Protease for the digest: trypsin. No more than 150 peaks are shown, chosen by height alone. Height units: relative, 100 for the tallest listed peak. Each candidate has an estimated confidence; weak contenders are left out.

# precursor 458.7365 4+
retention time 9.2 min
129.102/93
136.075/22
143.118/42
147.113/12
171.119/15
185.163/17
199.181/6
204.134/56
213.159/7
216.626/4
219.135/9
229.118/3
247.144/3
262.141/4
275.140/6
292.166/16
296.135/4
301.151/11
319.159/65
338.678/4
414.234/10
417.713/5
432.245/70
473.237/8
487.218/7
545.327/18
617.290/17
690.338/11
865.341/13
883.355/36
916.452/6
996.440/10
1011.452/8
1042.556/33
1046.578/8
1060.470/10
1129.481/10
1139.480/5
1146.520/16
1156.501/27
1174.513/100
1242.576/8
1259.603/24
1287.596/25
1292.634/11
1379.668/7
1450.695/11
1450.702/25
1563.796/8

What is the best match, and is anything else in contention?
1) YKGEVSHDGSNLIIN[Deamidated]GK (0.99)

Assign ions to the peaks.
129.102 is y1-H2O+ | 136.075 is imm(Y) | 147.113 is y1+ | 204.134 is y2+ | 216.626 is y4++ | 229.118 is int(EV) | 275.140 is b2-NH3+ | 292.166 is b2+ | 301.151 is y3-H2O+ | 319.159 is y3+ | 414.234 is y4-H2O+ | 432.245 is y4+ | 487.218 is b9++ | 545.327 is y5+ | 1060.470 is b10+ | 1146.520 is a11+ | 1156.501 is b11-H2O+ | 1174.513 is b11+ | 1259.603 is a12+ | 1287.596 is b12+

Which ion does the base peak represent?
Assignment for m/z 1174.513: b11+, i.e. the first 11 residues (YKGEVSHDGSN), charge 1+.